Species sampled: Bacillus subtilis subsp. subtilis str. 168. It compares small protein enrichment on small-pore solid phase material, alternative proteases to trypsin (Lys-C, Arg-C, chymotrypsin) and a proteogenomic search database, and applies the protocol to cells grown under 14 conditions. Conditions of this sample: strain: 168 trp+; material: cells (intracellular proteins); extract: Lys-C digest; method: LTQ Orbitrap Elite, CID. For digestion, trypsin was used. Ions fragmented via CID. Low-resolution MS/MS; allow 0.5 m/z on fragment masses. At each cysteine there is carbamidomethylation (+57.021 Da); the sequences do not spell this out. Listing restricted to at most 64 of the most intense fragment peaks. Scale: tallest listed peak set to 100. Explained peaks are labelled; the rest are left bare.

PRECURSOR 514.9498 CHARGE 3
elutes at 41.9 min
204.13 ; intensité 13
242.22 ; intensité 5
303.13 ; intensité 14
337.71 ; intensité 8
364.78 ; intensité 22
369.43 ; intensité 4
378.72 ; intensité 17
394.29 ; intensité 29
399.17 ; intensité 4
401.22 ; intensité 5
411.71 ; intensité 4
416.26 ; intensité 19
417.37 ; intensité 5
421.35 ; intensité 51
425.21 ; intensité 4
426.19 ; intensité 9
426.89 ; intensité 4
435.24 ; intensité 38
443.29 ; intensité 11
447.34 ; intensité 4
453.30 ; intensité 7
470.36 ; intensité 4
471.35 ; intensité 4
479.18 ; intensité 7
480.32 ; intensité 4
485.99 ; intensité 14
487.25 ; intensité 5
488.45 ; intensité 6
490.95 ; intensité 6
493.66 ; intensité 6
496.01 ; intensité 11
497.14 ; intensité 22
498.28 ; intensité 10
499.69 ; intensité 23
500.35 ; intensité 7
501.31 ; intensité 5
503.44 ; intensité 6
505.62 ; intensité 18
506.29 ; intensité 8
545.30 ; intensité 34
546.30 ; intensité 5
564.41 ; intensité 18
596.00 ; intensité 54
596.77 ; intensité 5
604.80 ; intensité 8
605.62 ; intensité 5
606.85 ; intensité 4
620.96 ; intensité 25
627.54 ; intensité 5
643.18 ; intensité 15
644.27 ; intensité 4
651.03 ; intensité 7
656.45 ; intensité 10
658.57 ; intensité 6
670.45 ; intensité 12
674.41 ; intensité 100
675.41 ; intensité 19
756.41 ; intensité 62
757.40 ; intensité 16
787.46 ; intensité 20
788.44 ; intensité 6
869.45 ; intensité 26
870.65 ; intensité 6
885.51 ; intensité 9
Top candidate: no peptide assigned